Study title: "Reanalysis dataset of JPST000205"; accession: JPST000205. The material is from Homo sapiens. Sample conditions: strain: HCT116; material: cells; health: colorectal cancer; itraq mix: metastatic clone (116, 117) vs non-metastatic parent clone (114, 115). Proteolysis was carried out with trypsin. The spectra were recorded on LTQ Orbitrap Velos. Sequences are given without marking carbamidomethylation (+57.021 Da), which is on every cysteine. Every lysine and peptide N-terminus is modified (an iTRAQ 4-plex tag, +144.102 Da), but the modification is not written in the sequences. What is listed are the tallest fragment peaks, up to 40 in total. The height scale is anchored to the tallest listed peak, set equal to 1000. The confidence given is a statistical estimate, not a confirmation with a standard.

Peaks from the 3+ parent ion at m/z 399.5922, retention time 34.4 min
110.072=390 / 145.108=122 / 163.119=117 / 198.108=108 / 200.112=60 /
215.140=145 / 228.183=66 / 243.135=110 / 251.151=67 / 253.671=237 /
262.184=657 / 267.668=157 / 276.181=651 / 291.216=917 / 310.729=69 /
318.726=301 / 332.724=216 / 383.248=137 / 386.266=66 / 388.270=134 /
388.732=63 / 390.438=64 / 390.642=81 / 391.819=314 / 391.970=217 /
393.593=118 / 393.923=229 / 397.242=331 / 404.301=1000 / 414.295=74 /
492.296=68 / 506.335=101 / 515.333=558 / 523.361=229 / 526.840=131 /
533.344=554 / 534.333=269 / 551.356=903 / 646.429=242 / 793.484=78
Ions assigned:
- y1 +K, 291.216
- y2 +L, 404.301
- y3 +E, 533.344
- y4 +L, 646.429
- b2 +RL, 414.295
- b3 +H, 551.356
- b3++, 276.181
- b4++ +L, 332.724
- b5 +E, 793.484
- b5++, 397.242
- y3-H2O, 515.333
- b3-NH3, 534.333
- b3-NH3++, 267.668
- b5-NH3++, 388.732
- a3, 523.361
- parent-H2O+++, 393.593
- parent-NH3+++, 393.923
- int. LE-CO, 215.140
- int. LE, 243.135
- int. LH, 251.151
- immonium H, 110.072
- cleaved tag, 145.108
Matches:
#1 RLHLELK (45%)
#2 RIHLEIK (45%)
Leucine and isoleucine cannot be told apart here.
Observed mass: 1195.755 Da